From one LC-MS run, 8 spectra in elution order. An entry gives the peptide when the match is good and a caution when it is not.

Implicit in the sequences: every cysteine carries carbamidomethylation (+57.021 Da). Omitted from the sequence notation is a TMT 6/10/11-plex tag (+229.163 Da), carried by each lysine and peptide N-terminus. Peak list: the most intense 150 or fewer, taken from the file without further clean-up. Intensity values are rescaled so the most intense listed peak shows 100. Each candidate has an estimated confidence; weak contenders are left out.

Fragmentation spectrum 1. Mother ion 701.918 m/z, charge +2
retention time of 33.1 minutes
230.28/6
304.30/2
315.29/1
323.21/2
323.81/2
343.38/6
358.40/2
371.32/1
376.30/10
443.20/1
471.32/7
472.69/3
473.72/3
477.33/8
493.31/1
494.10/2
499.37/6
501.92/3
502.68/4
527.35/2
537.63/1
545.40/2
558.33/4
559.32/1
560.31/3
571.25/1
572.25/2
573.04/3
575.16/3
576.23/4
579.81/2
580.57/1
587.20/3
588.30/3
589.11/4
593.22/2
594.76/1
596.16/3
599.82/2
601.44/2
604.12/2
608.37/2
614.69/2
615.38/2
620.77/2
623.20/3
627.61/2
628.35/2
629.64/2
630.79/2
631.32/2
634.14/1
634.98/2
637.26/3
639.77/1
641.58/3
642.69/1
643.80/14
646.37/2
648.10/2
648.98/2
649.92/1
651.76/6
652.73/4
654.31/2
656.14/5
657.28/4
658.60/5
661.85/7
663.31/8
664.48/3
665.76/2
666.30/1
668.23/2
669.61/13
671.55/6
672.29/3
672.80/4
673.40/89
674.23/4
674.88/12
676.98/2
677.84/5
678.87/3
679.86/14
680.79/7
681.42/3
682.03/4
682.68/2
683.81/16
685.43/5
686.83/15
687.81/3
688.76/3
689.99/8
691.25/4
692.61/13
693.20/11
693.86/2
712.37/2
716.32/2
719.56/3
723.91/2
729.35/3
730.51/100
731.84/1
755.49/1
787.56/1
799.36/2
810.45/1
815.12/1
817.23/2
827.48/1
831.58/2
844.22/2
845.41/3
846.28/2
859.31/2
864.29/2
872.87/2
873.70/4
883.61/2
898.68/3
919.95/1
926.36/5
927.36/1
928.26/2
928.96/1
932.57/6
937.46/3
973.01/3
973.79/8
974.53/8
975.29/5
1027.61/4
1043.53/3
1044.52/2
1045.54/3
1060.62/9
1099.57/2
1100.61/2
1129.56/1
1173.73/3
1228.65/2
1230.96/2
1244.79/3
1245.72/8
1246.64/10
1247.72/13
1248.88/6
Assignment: LQSN[Deamidated]GPVTK, probability 70%
Assignments: [(343.38, "b1"), (376.30, "y1"), (471.32, "b2"), (477.33, "y2"), (558.33, "b3"), (559.32, "b3 isotope"), (673.40, "y4 or b4"), (693.20, "precursor-H2O++"), (730.51, "y5"), (932.57, "y7"), (1027.61, "b8"), (1060.62, "y8")]

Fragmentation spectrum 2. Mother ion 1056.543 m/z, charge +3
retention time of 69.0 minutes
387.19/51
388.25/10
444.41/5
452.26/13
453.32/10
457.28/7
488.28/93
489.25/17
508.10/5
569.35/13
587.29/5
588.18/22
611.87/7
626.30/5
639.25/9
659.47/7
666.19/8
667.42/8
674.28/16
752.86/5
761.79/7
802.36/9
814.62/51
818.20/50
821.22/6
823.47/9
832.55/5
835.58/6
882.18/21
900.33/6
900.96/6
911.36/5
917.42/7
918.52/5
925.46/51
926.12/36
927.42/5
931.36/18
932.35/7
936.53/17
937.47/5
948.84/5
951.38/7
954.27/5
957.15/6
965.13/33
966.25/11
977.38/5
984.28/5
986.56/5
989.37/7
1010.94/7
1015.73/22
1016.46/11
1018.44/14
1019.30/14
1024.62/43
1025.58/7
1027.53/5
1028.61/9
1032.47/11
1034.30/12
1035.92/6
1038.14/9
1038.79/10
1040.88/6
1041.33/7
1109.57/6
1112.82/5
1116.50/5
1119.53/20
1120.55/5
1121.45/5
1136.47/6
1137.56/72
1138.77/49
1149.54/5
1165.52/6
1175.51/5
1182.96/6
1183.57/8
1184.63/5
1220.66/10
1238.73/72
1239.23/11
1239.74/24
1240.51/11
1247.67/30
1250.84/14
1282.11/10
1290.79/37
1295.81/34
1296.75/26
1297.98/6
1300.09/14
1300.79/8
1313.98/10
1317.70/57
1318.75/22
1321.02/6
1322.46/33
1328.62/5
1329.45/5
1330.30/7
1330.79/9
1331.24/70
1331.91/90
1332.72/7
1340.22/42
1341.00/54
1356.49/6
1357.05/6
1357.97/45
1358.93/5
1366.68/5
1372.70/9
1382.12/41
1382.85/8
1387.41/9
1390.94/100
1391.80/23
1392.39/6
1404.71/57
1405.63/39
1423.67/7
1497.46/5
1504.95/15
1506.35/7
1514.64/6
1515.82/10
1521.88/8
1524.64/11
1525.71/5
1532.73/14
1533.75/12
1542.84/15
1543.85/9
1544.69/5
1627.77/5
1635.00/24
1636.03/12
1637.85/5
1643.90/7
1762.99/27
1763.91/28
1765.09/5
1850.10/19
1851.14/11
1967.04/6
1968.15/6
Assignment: VQMPEPLLTGPEIQSPTSTEQSVTPDR at M+1, probability 99%
Mods: only the fixed ones | Share of listed intensity explained: 53% | Bonds covered: 17 of 26
Assignments: [(387.19, "y3"), (388.25, "y3 isotope"), (457.28, "b2"), (488.28, "y4"), (489.25, "y4 isotope"), (569.35, "y5-H2O or b8++"), (587.29, "y5"), (659.47, "y12++"), (674.28, "y6"), (802.36, "y7"), (814.62, "b5 or y15-H2O++"), (818.20, "b13++"), (823.47, "y15++"), (882.18, "b14++"), (925.46, "b15++"), (931.36, "y8"), (932.35, "y8 isotope"), (936.53, "y17++"), (965.13, "y18++"), (1015.73, "y19++ or b17-H2O++"), (1024.62, "b7 or b17++"), (1032.47, "y9"), (1119.53, "y10"), (1120.55, "y10 isotope"), (1137.56, "b8"), (1220.66, "y11"), (1238.73, "b9"), (1295.81, "b10"), (1296.75, "b10 isotope"), (1317.70, "y12"), (1318.75, "y12 isotope"), (1331.24, "b23-H2O++"), (1340.22, "b23++"), (1390.94, "b24++"), (1404.71, "y13"), (1405.63, "y13 isotope"), (1521.88, "b12"), (1532.73, "y14"), (1533.75, "y14 isotope"), (1635.00, "b13"), (1636.03, "b13 isotope"), (1762.99, "b14"), (1763.91, "b14 isotope"), (1850.10, "b15"), (1851.14, "b15 isotope")]

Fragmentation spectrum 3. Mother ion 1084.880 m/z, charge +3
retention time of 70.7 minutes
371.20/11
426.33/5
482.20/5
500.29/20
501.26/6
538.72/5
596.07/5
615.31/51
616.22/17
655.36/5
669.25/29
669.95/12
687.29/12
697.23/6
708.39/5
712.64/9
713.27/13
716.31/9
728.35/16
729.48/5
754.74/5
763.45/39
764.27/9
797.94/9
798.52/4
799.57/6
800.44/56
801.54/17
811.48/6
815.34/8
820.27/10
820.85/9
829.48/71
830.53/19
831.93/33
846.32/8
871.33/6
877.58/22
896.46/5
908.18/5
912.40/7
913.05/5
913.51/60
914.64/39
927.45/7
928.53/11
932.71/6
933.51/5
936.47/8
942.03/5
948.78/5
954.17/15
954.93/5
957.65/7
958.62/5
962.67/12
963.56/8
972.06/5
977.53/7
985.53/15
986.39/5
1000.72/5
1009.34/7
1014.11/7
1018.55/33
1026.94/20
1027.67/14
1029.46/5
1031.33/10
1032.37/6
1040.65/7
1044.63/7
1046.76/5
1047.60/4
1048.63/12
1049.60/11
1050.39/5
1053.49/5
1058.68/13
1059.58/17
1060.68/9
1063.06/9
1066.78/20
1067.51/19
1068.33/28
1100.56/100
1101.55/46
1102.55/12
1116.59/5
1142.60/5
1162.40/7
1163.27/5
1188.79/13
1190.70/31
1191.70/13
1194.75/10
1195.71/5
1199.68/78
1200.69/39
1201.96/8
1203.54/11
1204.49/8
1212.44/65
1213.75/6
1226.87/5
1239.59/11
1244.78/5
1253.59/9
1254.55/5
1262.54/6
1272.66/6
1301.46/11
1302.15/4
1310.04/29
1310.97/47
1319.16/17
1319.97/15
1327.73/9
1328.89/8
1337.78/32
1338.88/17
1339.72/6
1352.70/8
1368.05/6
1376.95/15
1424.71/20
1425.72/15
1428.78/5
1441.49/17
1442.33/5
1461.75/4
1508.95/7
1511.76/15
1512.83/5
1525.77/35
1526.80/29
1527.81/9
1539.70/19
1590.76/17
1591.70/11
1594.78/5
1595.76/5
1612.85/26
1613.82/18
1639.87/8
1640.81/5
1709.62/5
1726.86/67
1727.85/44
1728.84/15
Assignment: EQEAILYNFSSTNPTQVN[Deamidated]GVTIDEPVR at M+1, probability 90%
Mods: deamidation on N18 | Share of listed intensity explained: 59% | Bonds covered: 20 of 26
Assignments: [(371.20, "y3"), (500.29, "y4"), (501.26, "y4 isotope"), (615.31, "y5"), (616.22, "y5 isotope"), (687.29, "b4"), (728.35, "y6"), (729.48, "y6 isotope"), (763.45, "y14++"), (800.44, "b5"), (801.54, "b5 isotope"), (829.48, "y7"), (830.53, "y7 isotope"), (896.46, "b6-NH3"), (913.51, "b6"), (928.53, "y8"), (954.17, "b15-H2O++"), (985.53, "y9"), (986.39, "y9 isotope"), (1026.94, "b16++"), (1048.63, "a7"), (1058.68, "b7-H2O"), (1059.58, "b7-NH3"), (1060.68, "b7-NH3 isotope"), (1067.51, "b17-H2O++"), (1100.56, "y10"), (1101.55, "y10 isotope"), (1190.70, "b8"), (1191.70, "b8 isotope"), (1199.68, "y11"), (1200.69, "y11 isotope"), (1212.44, "b20++"), (1253.59, "b21-H2O++"), (1319.16, "b22++ or y24++"), (1327.73, "y12"), (1328.89, "y12 isotope"), (1337.78, "b9"), (1338.88, "b9 isotope"), (1376.95, "b23++"), (1424.71, "b10"), (1425.72, "b10 isotope"), (1428.78, "y13"), (1441.49, "b24++"), (1511.76, "b11"), (1512.83, "b11 isotope"), (1525.77, "y14"), (1526.80, "y14 isotope"), (1594.78, "b12-H2O"), (1612.85, "b12"), (1613.82, "b12 isotope"), (1639.87, "y15"), (1640.81, "y15 isotope"), (1726.86, "b13"), (1727.85, "b13 isotope")]

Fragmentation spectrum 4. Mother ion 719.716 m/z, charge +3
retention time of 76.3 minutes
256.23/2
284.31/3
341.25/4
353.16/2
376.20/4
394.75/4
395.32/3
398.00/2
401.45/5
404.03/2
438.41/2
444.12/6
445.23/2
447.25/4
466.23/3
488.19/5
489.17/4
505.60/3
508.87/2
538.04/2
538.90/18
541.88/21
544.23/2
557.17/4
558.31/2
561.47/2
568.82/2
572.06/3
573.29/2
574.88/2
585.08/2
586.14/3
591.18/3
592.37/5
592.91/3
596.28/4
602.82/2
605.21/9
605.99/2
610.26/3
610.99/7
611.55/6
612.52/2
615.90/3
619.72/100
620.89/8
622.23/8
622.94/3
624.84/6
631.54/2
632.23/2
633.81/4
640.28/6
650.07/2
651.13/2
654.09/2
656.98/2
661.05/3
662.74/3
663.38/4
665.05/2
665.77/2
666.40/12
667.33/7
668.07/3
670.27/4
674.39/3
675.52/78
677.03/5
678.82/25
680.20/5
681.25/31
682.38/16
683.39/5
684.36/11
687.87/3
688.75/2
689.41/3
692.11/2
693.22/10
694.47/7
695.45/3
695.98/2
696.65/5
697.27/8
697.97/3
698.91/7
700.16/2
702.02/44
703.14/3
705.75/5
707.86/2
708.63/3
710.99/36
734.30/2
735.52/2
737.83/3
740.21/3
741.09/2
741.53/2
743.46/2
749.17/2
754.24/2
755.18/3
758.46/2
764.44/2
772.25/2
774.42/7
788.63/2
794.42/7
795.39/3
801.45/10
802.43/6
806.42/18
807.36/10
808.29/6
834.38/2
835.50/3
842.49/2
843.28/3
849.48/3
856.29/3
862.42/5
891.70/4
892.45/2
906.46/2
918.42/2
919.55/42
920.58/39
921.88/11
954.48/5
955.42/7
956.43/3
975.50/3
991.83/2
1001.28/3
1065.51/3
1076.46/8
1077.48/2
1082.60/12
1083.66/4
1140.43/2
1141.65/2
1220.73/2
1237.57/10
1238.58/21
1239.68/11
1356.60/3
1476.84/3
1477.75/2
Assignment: QFSTLIPWCLPHTGNR at M+1, probability 95%
Mods: only the fixed ones | Share of listed intensity explained: 33% | Bonds covered: 9 of 15
Assignments: [(447.25, "y4"), (592.37, "b3"), (619.72, "y10++"), (675.52, "y11++"), (681.25, "y6"), (682.38, "y6 isotope"), (693.22, "b4"), (794.42, "y7"), (795.39, "y7 isotope"), (806.42, "b5"), (807.36, "b5 isotope"), (919.55, "b6"), (954.48, "y8"), (1140.43, "y9"), (1237.57, "y10")]

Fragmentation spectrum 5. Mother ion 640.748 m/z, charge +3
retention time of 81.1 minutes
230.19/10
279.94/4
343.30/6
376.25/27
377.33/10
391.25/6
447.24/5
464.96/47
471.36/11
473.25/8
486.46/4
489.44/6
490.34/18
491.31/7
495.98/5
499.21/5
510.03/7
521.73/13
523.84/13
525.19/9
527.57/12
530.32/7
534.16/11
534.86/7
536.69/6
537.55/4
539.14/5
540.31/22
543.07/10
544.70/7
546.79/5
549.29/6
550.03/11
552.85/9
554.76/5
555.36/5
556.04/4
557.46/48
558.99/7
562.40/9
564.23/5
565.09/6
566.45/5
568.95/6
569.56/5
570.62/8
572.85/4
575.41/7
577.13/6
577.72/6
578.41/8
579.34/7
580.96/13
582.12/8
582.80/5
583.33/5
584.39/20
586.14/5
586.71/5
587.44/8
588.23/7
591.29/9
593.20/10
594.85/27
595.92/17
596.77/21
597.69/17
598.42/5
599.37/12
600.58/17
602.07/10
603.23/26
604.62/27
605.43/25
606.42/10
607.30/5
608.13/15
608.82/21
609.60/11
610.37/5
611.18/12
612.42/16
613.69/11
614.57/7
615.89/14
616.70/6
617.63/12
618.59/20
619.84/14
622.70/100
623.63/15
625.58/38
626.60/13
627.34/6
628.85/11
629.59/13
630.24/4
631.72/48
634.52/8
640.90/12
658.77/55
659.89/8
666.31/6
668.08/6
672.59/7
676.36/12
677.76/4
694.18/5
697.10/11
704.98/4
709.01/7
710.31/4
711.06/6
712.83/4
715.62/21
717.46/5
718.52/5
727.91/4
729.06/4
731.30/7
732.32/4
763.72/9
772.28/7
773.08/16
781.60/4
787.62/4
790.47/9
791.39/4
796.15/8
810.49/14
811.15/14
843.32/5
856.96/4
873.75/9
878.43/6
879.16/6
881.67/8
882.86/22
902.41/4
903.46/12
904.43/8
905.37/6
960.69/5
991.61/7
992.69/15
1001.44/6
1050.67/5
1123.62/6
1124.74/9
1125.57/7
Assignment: KILDLFQLNK at M+1, probability 99%
Mods: only the fixed ones | Share of listed intensity explained: 16% | Bonds covered: 7 of 9
Assignments: [(376.25, "y1"), (464.96, "b4++"), (473.25, "y2-NH3"), (490.34, "y2"), (491.31, "y2 isotope"), (587.44, "b1"), (594.85, "b6++"), (603.23, "y3"), (634.52, "precursor-H2O+++"), (658.77, "b7++"), (715.62, "b8++"), (878.43, "y5"), (991.61, "y6")]

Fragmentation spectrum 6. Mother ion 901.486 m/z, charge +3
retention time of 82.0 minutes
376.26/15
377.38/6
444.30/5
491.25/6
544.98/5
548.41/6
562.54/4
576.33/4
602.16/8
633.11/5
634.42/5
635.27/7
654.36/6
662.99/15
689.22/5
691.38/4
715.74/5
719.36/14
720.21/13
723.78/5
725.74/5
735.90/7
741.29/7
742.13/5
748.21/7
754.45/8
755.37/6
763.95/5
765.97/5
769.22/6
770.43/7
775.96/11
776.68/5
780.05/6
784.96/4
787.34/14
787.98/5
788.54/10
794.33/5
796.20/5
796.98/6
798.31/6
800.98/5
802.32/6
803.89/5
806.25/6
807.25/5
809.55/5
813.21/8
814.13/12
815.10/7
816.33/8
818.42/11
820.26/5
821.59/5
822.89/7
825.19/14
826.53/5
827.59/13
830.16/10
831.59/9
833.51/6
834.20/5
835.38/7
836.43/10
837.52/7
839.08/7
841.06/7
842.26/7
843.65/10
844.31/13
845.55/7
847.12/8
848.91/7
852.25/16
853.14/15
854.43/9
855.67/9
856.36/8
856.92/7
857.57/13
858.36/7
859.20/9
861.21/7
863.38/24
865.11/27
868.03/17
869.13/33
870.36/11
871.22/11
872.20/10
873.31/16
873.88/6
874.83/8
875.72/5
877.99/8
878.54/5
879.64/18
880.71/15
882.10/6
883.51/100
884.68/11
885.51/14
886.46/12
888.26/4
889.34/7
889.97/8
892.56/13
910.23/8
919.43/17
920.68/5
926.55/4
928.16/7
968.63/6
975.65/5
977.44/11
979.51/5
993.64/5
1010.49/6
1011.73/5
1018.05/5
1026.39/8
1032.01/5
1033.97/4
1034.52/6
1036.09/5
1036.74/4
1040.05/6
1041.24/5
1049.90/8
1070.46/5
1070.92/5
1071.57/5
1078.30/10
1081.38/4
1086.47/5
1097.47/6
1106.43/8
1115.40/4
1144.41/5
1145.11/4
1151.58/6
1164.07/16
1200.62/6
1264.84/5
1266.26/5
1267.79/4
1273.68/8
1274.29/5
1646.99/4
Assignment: DVPSLGVLQEGLLCQGDSLDK at M+1, probability 90%
Mods: only the fixed ones | Share of listed intensity explained: 14% | Bonds covered: 14 of 20
Assignments: [(376.26, "y1"), (444.30, "b2"), (491.25, "y2"), (662.99, "b11++"), (691.38, "y4"), (719.36, "b12++"), (741.29, "b5"), (775.96, "b13++"), (798.31, "b6"), (856.36, "b14++"), (863.38, "y6"), (879.64, "b7-H2O"), (1010.49, "b8"), (1049.90, "b18++"), (1151.58, "y8"), (1164.07, "b20++"), (1267.79, "b10")]

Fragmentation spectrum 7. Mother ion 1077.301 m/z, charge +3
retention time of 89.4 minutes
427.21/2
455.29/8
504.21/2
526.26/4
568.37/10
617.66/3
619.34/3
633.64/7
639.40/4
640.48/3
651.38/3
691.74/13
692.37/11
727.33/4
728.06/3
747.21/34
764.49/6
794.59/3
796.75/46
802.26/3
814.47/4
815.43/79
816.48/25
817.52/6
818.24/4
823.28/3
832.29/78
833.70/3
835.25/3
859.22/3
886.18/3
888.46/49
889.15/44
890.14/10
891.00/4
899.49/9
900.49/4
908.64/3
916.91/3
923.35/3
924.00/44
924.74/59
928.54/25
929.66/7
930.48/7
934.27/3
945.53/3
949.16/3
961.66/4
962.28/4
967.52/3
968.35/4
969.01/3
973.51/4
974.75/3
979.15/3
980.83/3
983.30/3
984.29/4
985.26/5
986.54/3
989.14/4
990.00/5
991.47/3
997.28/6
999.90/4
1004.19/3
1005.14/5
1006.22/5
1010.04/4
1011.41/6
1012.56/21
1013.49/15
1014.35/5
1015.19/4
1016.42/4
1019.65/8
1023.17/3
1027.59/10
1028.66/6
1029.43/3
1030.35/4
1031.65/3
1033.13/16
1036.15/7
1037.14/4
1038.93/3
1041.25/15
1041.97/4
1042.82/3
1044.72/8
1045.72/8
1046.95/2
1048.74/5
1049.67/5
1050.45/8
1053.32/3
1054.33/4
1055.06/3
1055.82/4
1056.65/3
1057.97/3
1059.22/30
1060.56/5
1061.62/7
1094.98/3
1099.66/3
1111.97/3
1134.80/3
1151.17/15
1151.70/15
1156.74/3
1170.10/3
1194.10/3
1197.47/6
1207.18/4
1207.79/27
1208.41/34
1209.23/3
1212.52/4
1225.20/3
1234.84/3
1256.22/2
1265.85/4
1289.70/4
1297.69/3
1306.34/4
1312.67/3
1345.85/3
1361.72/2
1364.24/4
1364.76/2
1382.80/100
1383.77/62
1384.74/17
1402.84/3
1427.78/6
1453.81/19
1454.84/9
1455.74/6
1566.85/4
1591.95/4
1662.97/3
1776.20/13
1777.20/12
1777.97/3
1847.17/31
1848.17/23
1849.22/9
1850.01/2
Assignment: INVETIIGPVQVVALAPEEVIPVDQK at M+1, probability 90%
Mods: only the fixed ones | Share of listed intensity explained: 54% | Bonds covered: 12 of 25
Assignments: [(619.34, "y3"), (692.37, "y10++"), (747.21, "b12++"), (796.75, "b13++"), (815.43, "y5"), (816.48, "y5 isotope"), (832.29, "b14++"), (888.46, "b15++"), (899.49, "b6"), (900.49, "b6 isotope"), (924.00, "b16++"), (928.54, "y6"), (929.66, "y6 isotope"), (1012.56, "b7"), (1013.49, "b7 isotope"), (1027.59, "y7"), (1028.66, "y7 isotope"), (1151.17, "b20++"), (1207.79, "b21++"), (1265.85, "b10"), (1364.76, "y10-H2O"), (1382.80, "y10"), (1383.77, "y10 isotope"), (1453.81, "y11"), (1454.84, "y11 isotope"), (1566.85, "y12"), (1591.95, "b13"), (1662.97, "b14"), (1776.20, "b15"), (1777.20, "b15 isotope"), (1847.17, "b16"), (1848.17, "b16 isotope")]

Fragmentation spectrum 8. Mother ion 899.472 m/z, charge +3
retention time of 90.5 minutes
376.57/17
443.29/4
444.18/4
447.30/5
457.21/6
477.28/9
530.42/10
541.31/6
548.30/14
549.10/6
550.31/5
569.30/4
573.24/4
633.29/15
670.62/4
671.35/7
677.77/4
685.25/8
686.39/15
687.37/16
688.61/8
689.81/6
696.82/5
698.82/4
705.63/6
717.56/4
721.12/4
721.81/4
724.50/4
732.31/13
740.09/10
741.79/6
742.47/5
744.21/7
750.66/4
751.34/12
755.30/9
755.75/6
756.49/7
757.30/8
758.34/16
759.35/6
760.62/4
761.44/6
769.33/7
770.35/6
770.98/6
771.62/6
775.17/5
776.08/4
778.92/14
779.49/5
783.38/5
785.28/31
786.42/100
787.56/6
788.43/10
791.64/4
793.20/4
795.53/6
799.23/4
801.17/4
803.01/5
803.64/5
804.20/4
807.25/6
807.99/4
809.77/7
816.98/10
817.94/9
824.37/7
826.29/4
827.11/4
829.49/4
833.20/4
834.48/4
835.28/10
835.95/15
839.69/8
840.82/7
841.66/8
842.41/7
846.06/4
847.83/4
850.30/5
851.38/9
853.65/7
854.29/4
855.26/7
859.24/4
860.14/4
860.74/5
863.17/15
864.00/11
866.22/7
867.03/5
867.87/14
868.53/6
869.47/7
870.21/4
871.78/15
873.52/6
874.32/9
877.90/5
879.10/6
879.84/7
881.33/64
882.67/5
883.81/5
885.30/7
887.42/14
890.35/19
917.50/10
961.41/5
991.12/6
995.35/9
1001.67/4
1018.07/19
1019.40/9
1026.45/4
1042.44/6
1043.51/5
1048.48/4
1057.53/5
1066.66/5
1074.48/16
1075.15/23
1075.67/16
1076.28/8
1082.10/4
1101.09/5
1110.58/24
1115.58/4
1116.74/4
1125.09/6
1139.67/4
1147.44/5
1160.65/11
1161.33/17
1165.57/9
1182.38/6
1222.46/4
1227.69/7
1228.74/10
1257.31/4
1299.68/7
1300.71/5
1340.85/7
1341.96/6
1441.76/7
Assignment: GTSTYDGFGLAWAISDYIATK at M+1, probability 90%
Mods: only the fixed ones | Share of listed intensity explained: 10% | Bonds covered: 9 of 20
Assignments: [(477.28, "y2"), (548.30, "y3"), (778.92, "b13++"), (835.28, "b14++"), (1018.07, "b17++"), (1074.48, "b18++"), (1115.58, "b9"), (1139.67, "y8"), (1160.65, "b20++"), (1228.74, "b10"), (1299.68, "b11"), (1300.71, "b11 isotope")]

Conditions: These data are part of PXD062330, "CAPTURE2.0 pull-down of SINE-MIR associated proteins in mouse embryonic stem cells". The sample under study is from Mus musculus. Sample conditions: strain: embryonic stem cells; material: cells; extract: CAPTURE2.0 biotin pull-down (biotinylated dCas9 with MIR-targeting sgRNAs). Proteins were subjected to digestion with trypsin. Setup: Orbitrap Eclipse, CID. The fragment scans are low resolution (about ±0.5 m/z).